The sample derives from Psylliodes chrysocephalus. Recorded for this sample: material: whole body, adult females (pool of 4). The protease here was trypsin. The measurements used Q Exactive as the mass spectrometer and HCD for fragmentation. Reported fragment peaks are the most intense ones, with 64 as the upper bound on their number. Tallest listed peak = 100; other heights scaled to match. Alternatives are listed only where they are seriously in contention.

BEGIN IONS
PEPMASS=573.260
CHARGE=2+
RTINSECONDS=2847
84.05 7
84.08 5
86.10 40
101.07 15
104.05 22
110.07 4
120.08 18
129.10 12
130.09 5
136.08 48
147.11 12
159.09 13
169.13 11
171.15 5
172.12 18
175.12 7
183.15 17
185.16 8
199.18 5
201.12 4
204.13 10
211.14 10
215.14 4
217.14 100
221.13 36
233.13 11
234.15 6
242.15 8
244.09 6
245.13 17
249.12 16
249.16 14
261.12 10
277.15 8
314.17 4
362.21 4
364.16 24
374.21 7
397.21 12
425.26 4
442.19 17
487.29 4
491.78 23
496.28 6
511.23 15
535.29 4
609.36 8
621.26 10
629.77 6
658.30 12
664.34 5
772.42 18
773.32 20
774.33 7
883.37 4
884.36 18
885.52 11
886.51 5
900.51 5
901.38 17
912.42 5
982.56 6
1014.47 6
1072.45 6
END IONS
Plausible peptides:
1) MLQDFFC[Carbamidomethyl]GK: 0.99
Molecular formula: C51H76N12O14S2 | Theoretical neutral mass: 1144.5045 Da | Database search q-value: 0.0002
Assigned peaks:
* 147.11 = y1 +K
* 204.13 = y2 +G
* 364.16 = y3 +C[Carbamidomethyl]
* 511.23 = y4 +F
* 658.30 = y5 +F
* 901.38 = y7 +QD
* 1014.47 = y8 +L
* 245.13 = b2 +ML
* 129.10 = y1-H2O
* 130.09 = y1-NH3
* 884.36 = y7-NH3
* 442.19 = y7-H2O++
* 217.14 = a2
* 242.15 = internal LQ
* 244.09 = internal QD
* 84.05 = immonium Q-NH3
* 84.08 = immonium K-NH3
* 86.10 = immonium L/I
* 101.07 = immonium Q
* 104.05 = immonium M
* 120.08 = immonium F
Further peaks fit a co-eluting peptide: YPLYLVYSK (2+), giving y2 234.15, b2 261.12, b3 374.21, y3 397.21, y4 496.28, y5 609.36, y6 772.42, y8 982.56